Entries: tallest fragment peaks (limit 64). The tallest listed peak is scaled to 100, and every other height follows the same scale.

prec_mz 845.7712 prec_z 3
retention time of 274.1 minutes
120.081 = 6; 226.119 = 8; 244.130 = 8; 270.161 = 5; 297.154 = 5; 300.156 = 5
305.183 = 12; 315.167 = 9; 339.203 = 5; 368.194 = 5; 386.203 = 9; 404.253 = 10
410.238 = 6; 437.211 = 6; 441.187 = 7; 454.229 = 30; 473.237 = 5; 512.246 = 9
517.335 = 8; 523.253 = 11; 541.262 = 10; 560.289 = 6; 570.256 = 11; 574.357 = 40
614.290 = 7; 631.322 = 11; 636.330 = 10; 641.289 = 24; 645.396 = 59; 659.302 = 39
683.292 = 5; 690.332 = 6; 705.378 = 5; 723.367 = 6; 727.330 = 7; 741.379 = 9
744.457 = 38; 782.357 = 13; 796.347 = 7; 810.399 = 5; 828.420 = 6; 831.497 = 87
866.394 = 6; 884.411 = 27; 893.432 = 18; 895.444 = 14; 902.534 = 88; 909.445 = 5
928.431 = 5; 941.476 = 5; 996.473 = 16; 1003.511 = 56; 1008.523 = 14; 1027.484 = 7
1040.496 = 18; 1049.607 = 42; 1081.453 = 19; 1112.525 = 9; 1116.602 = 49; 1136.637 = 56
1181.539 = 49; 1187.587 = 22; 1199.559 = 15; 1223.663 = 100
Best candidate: TAAAASGEPQLDSLSSFASVAGLVASK
Chance of being right: 0.99
Next best: -
Calculated mass: 2534.2864 Da | Precursor mass error: +2.1 ppm | Matched intensity: 67% | Backbone bonds with an ion: 19 of 26 | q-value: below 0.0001 | From protein: 26S proteasome regulatory subunit, putative (BN1205_016350, B9PHD3) | Precursor neutral mass: 2534.292 Da | Order not shown by the fragments: T1-A3, G7-E8, P9-Q10, L11-D12, A25-K27
Ions assigned:
imm F	120.081
b3-H2O	226.119
b3	244.130
b4-H2O	297.154
y3	305.183
b4	315.167
PQL internal	339.203
b5-H2O	368.194
b5	386.203
y4	404.253
PQLD internal	454.229
b6	473.237
b7-H2O	512.246
y5	517.335
PQLDS internal	541.262
y6	574.357
b8-H2O	641.289
y7	645.396
b8	659.302
y8	744.457
y9	831.497
b10-H2O	866.394
b10	884.411
y10	902.534
y11	1049.607
b12	1112.525
y12	1136.637
b13-H2O	1181.539
b13	1199.559
y13	1223.663

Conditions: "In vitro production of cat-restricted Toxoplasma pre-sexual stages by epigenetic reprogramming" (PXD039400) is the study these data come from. Species listed for the study: Homo sapiens and Toxoplasma gondii RH. Conditions of this sample: strain: RH AP2XII-1 mAID / AP2XI-2 mAID; material: infected human foreskin fibroblast cells; genotype: AP2XII-1 and AP2XI-2 conditional double knockdown (auxin-inducible degron); treatment: indole-3-acetic acid (AP2 depletion); time: 48 h; medium: DMEM with 10% fetal bovine serum. The proteins were cleaved with trypsin. Mass spectrometer used: Q Exactive HF.